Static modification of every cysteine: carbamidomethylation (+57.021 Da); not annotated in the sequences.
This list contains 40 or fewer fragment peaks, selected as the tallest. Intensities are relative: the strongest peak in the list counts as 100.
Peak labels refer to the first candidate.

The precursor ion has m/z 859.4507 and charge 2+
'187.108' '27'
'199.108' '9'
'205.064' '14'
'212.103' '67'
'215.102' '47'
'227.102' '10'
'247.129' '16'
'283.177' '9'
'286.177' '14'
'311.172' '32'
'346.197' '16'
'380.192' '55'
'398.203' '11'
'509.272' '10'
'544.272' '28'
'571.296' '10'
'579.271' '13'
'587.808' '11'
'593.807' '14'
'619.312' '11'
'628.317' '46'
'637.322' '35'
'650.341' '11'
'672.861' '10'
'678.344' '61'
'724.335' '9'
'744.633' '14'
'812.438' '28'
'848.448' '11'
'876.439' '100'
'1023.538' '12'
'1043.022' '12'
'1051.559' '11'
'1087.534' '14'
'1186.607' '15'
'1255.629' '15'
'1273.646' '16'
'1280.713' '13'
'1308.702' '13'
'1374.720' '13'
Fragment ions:
187.108  int(VS)
199.108  int(PT)
205.064  b2
212.103  b3-CH4SO
215.102  int(VD)
247.129  y2
286.177  int(VSV)
311.172  int(PNV)
346.197  y3
398.203  int(PNVS)
509.272  int(PTPNV)
544.272  b10^2+
579.271  b5
593.807  b11^2+
628.317  b12-H2O^2+
637.322  b12^2+
650.341  a6
678.344  b6
812.438  b8-CH4SO
848.448  a8
876.439  b8
1023.538  y10-NH3
1087.534  b10
1186.607  b11
1255.629  b12-H2O
1273.646  b12
1308.702  b13-CH4SO
Matches:
1. GM(ox)AFRVPTPNVSVVDL (confident)
PTMs: oxidation on M2; Chemical formula: C76H124N20O23S; Monoisotopic mass: 1716.8869 Da; Explained intensity: 79%; Backbone bonds with an ion: 9 of 15; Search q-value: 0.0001; Precursor neutral mass: 1716.887 Da; Order not fixed by the main ion series: G1-M2, A3-R5, P7-T8, P9-N10, D15-L16

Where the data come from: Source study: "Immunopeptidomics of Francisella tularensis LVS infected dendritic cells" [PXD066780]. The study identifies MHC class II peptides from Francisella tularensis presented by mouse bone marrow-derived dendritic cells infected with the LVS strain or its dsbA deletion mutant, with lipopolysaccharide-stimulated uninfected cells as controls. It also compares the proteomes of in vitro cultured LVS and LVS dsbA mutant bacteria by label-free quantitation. Data were acquired on peptides that had not been treated with a protease. Acquisition instrument: Q Exactive.